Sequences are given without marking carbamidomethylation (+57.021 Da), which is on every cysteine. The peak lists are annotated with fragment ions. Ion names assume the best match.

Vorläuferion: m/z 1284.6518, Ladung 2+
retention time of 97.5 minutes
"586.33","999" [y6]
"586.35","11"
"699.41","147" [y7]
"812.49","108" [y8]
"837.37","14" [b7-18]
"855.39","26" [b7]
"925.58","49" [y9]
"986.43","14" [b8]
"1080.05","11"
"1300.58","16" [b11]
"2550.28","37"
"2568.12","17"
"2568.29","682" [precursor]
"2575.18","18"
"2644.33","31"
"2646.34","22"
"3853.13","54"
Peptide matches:
* TEFLSNYMTNVDDIILIPGSLGR [high]
Chemical formula: C114H182N28O37S | Theoretical neutral mass: 2567.2941 Da | Share of listed intensity explained: 91% | Bonds covered: 7 of 22 | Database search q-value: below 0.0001 | Source protein: Ectonucleotide pyrophosphatase/phosphodiesterase 2 (enpp2, A0A8D0CTZ1) | Position in protein: 351-373 | Measured neutral mass: 2567.289 Da | Stretches of unproven order: T1-Y7, T9-V11, D12-I14, P18-R23

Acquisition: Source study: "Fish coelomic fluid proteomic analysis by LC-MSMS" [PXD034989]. Protease used: trypsin. Acquired on timsTOF Pro.